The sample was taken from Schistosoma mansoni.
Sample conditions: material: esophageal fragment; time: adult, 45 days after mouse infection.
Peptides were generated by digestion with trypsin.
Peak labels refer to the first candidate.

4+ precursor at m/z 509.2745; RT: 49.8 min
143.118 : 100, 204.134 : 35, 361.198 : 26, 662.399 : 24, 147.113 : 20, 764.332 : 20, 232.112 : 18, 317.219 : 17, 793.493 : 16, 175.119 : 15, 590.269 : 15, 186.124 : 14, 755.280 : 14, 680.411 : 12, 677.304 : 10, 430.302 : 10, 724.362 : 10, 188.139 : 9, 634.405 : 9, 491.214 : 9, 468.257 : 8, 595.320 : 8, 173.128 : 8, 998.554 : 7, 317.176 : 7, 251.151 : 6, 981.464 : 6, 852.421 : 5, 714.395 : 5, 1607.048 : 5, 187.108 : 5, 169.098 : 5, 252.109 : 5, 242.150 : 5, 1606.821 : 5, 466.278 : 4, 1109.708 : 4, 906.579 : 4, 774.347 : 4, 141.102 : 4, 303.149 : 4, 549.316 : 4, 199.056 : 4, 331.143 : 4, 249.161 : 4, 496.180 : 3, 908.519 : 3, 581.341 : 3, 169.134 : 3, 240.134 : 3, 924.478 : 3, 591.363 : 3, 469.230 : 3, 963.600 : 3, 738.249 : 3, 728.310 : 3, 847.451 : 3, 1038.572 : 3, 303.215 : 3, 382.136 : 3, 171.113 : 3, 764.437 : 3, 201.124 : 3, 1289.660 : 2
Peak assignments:
147.113	y1 +K
204.134	y2 +G
317.219	y3 +L
430.302	y4 +L
1109.708	y10
171.113	b1 +[+57.0215]-L
331.143	b2 +C[+57.0215]
186.124	y2-H2O
187.108	y2-NH3
143.118	a1
303.149	a2
382.136	int HED
468.257	int DVRP
496.180	int NHED
Proposed peptide: [+57.0215]-LC[+57.0215]VNHEDVRPDIVLLGK, probability 40% / anything else, probability 60%